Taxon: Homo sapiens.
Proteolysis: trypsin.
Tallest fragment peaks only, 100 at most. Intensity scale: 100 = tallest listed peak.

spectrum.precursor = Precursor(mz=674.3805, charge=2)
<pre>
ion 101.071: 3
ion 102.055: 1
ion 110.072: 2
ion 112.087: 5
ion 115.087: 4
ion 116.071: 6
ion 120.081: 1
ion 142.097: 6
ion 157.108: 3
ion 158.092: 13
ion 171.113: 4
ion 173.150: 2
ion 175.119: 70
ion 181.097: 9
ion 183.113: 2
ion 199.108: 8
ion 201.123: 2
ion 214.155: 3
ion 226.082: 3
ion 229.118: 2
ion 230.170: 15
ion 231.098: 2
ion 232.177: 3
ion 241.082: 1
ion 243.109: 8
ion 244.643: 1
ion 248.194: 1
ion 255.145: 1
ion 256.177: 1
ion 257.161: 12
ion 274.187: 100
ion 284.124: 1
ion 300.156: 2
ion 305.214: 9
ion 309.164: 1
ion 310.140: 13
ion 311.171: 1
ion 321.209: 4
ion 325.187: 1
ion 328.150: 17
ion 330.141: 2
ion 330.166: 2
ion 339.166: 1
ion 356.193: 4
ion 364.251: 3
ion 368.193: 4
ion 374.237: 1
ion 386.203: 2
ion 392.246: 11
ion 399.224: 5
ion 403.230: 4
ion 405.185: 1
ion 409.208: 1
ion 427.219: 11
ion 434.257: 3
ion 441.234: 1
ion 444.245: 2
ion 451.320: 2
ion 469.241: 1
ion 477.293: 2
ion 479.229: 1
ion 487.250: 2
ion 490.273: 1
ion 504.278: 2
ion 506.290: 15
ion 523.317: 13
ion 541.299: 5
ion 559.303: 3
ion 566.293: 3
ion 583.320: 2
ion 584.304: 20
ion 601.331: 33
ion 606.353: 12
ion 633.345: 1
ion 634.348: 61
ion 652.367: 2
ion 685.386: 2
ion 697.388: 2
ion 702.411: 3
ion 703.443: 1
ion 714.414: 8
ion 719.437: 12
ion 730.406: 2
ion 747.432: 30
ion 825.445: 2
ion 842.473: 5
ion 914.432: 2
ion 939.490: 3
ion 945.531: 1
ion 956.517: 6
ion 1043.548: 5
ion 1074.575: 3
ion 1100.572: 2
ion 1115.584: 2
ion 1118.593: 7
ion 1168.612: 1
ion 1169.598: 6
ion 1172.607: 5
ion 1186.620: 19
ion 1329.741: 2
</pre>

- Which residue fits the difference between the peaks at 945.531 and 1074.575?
  The spacing comes out at 129.044. That corresponds to glutamate (E), residue mass 129.043.

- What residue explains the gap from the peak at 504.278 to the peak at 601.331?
  Difference 97.053, in line with proline (P) (residue mass 97.053).

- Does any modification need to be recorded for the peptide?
  Yes, this peptide has a TMTpro tag on the N-terminus.

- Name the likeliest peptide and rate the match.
  (tmtpro)-SNQIPTEVR
Certainty: 0.99

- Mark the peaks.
  101.071 imm(Q); 102.055 imm(E); 112.087 imm(R-NH3); 157.108 y1-H2O; 158.092 y1-NH3; 171.113 int PT-CO; 175.119 y1; 181.097 int PT-H2O; 199.108 int PT; 201.123 int EV-CO; 229.118 int EV; 231.098 int TE; 243.109 int NQ; 256.177 y2-H2O; 257.161 y2-NH3; 274.187 y2; 305.214 intact tag; 310.140 int PTE-H2O; 328.150 int PTE; 330.166 int TEV; 356.193 int NQI; 364.251 a1; 386.203 y3-NH3; 392.246 b1; 403.230 y3; 427.219 int PTEV; 441.234 int IPTE; 487.250 y4-NH3; 504.278 y4; 506.290 b2; 583.320 y5-H2O; 584.304 y5-NH3; 601.331 y5; 606.353 a3; 634.348 b3; 697.388 y6-NH3; 714.414 y6; 719.437 a4; 730.406 b4-NH3; 747.432 b4; 825.445 y7-NH3; 842.473 y7; 939.490 y8-NH3; 945.531 b6; 956.517 y8; 1074.575 b7

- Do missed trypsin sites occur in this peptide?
  Missed cleavages: none.